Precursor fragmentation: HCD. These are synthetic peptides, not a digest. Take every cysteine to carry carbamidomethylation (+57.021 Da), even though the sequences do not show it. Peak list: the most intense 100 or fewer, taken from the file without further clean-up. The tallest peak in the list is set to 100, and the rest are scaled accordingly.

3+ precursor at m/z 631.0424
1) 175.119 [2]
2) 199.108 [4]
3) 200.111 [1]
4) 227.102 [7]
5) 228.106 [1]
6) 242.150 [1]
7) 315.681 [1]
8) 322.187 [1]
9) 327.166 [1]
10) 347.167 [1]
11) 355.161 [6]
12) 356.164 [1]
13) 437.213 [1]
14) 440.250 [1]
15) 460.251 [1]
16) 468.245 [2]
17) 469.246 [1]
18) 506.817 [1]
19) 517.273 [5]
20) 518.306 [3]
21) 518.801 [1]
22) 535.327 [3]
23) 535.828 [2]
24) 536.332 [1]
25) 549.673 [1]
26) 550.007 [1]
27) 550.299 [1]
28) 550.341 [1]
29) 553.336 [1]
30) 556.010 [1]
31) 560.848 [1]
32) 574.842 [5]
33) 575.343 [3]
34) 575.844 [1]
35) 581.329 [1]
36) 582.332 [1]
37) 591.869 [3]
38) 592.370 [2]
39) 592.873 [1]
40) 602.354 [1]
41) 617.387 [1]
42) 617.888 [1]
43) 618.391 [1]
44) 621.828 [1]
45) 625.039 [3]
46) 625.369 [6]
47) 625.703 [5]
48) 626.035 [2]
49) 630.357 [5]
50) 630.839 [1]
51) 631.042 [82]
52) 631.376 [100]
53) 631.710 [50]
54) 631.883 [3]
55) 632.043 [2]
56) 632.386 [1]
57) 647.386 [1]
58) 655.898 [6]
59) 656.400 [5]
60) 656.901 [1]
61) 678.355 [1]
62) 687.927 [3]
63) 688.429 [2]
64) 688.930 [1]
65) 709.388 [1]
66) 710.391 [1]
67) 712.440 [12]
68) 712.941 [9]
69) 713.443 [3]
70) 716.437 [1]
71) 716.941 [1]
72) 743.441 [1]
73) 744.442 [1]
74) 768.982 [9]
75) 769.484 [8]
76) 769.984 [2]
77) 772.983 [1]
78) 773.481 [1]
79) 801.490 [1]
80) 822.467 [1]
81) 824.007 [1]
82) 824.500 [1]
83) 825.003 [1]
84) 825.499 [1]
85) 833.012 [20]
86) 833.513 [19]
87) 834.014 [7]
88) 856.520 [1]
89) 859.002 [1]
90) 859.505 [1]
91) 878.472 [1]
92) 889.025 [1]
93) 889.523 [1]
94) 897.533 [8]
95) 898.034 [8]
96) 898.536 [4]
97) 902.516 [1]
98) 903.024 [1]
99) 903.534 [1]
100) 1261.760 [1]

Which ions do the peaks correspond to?
175.119,y1 +R
347.167,y3 +GD
460.251,y4 +L
517.273,y5 +G
315.681,y6²⁺ +I
743.441,y7 +L
856.520,y8 +L
506.817,y9²⁺ +R
535.327,y10²⁺ +G
591.869,y11²⁺ +L
655.898,y12²⁺ +Q
712.440,y13²⁺ +L
768.982,y14²⁺ +I
833.012,y15²⁺ +Q
897.533,y16²⁺ +E
227.102,b2 +PE
355.161,b3 +Q
468.245,b4 +I
581.329,b5 +L
709.388,b6 +Q
822.467,b7 +L
518.306,b9²⁺ +GR
574.842,b10²⁺ +L
1261.760,b11 +L
687.927,b12²⁺ +I
716.437,b13²⁺ +G
772.983,b14²⁺ +L
801.490,b15²⁺ +G
859.002,b16²⁺ +D
647.386,y12-NH3²⁺
824.007,y15-H2O²⁺
824.500,y15-NH3²⁺
889.025,y16-NH3²⁺
199.108,a2
327.166,a3
440.250,a4
553.336,a5
625.039,parent-H2O³⁺
625.369,parent-NH3³⁺
631.042,parent³⁺
242.150,internal QI
200.111,a2 iso1
228.106,b2 iso1
356.164,b3 iso1
469.246,b4 iso1
535.828,y10²⁺ iso1
536.332,y10²⁺ iso2
575.343,b10²⁺ iso1
575.844,b10²⁺ iso2
582.332,b5 iso1
592.370,y11²⁺ iso1
592.873,y11²⁺ iso2
625.703,parent-NH3³⁺ iso1
626.035,parent-NH3³⁺ iso2
631.376,parent³⁺ iso1
631.710,parent³⁺ iso2
632.043,parent³⁺ iso3
656.400,y12²⁺ iso1
656.901,y12²⁺ iso2
688.429,b12²⁺ iso1
688.930,b12²⁺ iso2
710.391,b6 iso1
712.941,y13²⁺ iso1
713.443,y13²⁺ iso2
716.941,b13²⁺ iso1
744.442,y7 iso1
769.484,y14²⁺ iso1
769.984,y14²⁺ iso2
773.481,b14²⁺ iso1
825.003,y15-NH3²⁺ iso1
825.499,y15-NH3²⁺ iso2
833.513,y15²⁺ iso1
834.014,y15²⁺ iso2
859.505,b16²⁺ iso1
889.523,y16-NH3²⁺ iso1
898.034,y16²⁺ iso1
898.536,y16²⁺ iso2

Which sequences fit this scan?
PEQILQLGRLLIGLGDR (99%)

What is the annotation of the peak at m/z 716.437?
The signal at m/z 716.437 corresponds to b13²⁺, namely the first 13 residues (PEQILQLGRLLIG), charge 2+.